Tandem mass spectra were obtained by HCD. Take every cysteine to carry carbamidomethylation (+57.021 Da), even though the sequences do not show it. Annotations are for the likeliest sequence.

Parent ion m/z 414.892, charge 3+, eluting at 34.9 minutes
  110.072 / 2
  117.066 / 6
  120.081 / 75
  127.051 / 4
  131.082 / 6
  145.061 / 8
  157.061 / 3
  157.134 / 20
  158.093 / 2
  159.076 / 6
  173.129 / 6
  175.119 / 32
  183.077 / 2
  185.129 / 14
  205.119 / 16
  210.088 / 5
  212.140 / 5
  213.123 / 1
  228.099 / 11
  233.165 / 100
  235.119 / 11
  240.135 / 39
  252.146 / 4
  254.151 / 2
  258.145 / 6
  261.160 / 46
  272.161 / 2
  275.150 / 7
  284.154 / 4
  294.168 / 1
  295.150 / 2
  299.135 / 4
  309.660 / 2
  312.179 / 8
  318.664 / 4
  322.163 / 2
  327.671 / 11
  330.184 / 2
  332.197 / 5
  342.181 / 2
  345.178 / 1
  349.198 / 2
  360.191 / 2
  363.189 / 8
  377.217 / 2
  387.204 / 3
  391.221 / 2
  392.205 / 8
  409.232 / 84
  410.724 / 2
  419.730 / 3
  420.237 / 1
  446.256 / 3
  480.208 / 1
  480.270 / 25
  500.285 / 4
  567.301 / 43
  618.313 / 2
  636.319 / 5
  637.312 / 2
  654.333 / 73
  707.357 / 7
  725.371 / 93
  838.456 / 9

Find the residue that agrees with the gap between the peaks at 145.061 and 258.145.
Observed 113.084, residue mass 113.084, matched to leucine or isoleucine (L/I).

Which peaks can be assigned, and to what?
immonium H (110.072) | a2 (117.066) | immonium F (120.081) | b2-18 (127.051) | internal AS-28 (131.082) | b2 (145.061) | internal LA-28 (157.134) | y1-17 (158.093) | internal AS (159.076) | y1 (175.119) | internal LA (185.129) | y3^2 (205.119) | internal LF-28 (233.165) | internal PH (235.119) | b3-18 (240.135) | internal LAS-18 (254.151) | b3 (258.145) | internal LF (261.160) | internal LAS (272.161) | y5-18^2 (275.150) | y5^2 (284.154) | y2-18 (294.168) | y2-17 (295.150) | y2 (312.179) | y6-18^2 (318.664) | y6^2 (327.671) | internal FLA (332.197) | y7^2 (363.189) | b4-18 (387.204) | y3-18 (391.221) | y3-17 (392.205) | y3 (409.232) | y8-18^2 (410.724) | y8^2 (419.730) | y4 (480.270) | b5-18 (500.285) | y5 (567.301) | y6-18 (636.319) | y6-17 (637.312) | y6 (654.333) | y7-18 (707.357) | y7 (725.371) | y8 (838.456)

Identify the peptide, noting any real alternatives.
- GSLFLASSAPHR | almost certain

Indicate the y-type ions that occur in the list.
y1, y2, y3, y4, y5, y6, y7 and y8.